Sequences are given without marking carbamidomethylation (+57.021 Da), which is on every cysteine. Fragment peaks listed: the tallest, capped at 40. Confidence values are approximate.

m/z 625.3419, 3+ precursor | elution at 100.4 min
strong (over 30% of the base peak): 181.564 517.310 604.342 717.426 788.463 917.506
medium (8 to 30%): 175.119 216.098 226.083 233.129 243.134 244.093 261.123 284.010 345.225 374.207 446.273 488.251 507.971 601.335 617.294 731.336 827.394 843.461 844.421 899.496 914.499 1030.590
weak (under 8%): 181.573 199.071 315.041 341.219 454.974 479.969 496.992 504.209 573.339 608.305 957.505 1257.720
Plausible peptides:
1. NEPYINILEALSATGLR: almost certain
Modifications: none; Error: +5.0 ppm; Share of listed intensity explained: 81%; Backbone bonds with an ion: 13 of 16; From protein: tRNA (guanine(26)-N(2))-dimethyltransferase, mitochondrial (TRM1, P15565); Order not shown by the fragments: N1-E2, P3-Y4, G15-L16
Fragment annotation: 175.119 [y1]; 345.225 [y3]; 446.273 [y4]; 517.310 [y5]; 604.342 [y6]; 717.426 [y7]; 788.463 [y8]; 917.506 [y9]; 1030.590 [y10]; 1257.720 [y12]; 244.093 [b2]; 504.209 [b4]; 617.294 [b5]; 731.336 [b6]; 844.421 [b7]; 957.505 [b8]; 899.496 [y9-H2O]; 226.083 [b2-H2O]; 827.394 [b7-NH3]; 216.098 [a2]; 233.129 [internal-PY-CO]; 243.134 [internal-LE]; 261.123 [internal-PY]; 341.219 [internal-INI]; 374.207 [internal-PYI]; 488.251 [internal-PYIN]; 601.335 [internal-PYINI]

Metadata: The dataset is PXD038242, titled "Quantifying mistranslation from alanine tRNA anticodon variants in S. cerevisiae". The specimen is from Saccharomyces cerevisiae. Recorded for this sample: material: cells; medium: medium lacking leucine and uracil. Proteolytic enzyme: trypsin. For these measurements the instrument was Orbitrap Eclipse and fragmentation was done by HCD.